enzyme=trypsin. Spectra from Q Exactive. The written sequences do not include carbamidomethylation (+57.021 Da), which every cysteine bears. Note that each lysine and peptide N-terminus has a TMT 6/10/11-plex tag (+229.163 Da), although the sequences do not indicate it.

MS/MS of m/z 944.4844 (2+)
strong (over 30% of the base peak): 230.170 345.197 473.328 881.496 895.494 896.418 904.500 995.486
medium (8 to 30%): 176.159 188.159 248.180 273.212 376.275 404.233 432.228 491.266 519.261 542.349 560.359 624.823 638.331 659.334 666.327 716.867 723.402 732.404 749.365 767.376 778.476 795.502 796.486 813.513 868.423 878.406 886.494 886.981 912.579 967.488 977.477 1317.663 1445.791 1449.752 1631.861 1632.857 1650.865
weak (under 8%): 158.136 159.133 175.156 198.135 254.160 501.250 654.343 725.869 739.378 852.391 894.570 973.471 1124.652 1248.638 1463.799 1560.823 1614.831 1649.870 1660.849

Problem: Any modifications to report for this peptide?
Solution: Yes, it bears phosphorylation on S10.

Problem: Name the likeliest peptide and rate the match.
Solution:
#1 DSSFTEVPRS[Phospho]PK | high

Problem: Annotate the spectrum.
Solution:
m/z 230.170: intact tag
m/z 254.160: int PR
m/z 345.197: b1
m/z 376.275: y1
m/z 404.233: a2
m/z 432.228: b2
m/z 473.328: y2
m/z 491.266: a3
m/z 501.250: b3-18
m/z 519.261: b3
m/z 542.349: y3-98
m/z 624.823: b9(2+)
m/z 638.331: a4
m/z 659.334: b10-98(2+)
m/z 666.327: b4
m/z 723.402: y11-98(2+)
m/z 739.378: a5
m/z 749.365: b5-18
m/z 767.376: b5
m/z 795.502: y5-98
m/z 868.423: a6
m/z 878.406: b6-18
m/z 894.570: y6-98
m/z 895.494: precursor-98(2+)
m/z 896.418: b6
m/z 967.488: a7
m/z 977.477: b7-18
m/z 995.486: b7
m/z 1124.652: y8-98
m/z 1248.638: b9
m/z 1317.663: b10-98
m/z 1445.791: y11-98

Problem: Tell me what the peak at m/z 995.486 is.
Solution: m/z 995.486, ion b7, the first 7 residues (DSSFTEV), charge 1+.

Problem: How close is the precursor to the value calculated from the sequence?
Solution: Calculation gives m/z 944.4845, hence an error of -0.1 ppm.